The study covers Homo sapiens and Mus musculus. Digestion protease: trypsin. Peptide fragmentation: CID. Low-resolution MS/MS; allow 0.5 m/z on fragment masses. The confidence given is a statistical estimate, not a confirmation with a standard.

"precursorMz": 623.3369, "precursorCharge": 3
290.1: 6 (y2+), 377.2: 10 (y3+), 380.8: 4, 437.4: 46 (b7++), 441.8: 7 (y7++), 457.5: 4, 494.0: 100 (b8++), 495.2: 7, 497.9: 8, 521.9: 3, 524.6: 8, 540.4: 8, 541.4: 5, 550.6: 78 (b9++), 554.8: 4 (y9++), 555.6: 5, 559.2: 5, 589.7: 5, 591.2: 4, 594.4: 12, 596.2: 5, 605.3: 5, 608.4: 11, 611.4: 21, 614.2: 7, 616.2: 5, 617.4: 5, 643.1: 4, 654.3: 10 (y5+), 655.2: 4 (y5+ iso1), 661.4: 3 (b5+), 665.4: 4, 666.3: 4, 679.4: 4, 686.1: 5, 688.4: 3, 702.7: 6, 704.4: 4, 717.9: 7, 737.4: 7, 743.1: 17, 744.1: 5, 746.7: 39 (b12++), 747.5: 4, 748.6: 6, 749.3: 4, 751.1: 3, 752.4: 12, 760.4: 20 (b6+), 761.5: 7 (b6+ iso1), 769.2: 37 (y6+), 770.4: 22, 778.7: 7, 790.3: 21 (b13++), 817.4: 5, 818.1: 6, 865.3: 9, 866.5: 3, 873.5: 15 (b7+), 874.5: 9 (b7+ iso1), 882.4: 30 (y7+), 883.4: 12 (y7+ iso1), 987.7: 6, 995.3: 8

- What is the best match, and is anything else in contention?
  (+229.16)-VTSSGVLLLDNYSDR, secure

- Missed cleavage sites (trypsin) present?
  Missed cleavages: none.